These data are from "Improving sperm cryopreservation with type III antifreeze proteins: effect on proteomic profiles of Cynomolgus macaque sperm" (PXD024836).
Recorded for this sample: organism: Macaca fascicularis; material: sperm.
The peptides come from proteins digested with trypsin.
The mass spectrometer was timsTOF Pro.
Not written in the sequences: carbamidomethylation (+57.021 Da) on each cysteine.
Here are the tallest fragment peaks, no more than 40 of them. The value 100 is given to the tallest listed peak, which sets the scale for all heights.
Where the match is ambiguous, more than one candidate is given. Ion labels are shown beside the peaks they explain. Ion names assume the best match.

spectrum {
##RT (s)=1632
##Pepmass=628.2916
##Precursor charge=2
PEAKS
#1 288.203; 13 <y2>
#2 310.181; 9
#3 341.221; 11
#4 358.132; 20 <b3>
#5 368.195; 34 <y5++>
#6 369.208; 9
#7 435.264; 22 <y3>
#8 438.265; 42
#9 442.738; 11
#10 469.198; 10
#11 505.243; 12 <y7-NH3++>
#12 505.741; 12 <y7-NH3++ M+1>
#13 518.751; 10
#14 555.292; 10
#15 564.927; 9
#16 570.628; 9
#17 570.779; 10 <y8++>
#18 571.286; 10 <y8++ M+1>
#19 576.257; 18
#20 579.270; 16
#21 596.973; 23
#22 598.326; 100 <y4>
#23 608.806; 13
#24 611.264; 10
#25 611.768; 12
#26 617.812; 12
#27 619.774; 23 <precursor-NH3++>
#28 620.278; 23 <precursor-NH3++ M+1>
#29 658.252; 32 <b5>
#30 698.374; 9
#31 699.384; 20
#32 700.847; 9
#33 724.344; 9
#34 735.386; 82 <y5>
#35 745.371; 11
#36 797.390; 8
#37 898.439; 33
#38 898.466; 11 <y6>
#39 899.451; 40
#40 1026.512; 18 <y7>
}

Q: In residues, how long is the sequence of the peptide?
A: Residues: 9.

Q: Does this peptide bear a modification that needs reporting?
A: Negative.

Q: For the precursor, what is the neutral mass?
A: Evaluating 2 × (m/z − 1.00728) gives 1254.569 Da.

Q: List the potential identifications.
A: DNQYHYFLR
Confidence in the match: firm, 99%

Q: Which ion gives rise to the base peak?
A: For m/z 598.326, the assignment is y4: the last 4 residues (YFLR), charge 1+.

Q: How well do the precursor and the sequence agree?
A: The deviation from the calculated m/z of 628.2964 is -7.6 ppm.

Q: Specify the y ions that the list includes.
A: y2, y3, y4, y5, y6, y7 and y8.

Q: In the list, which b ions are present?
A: b3 and b5.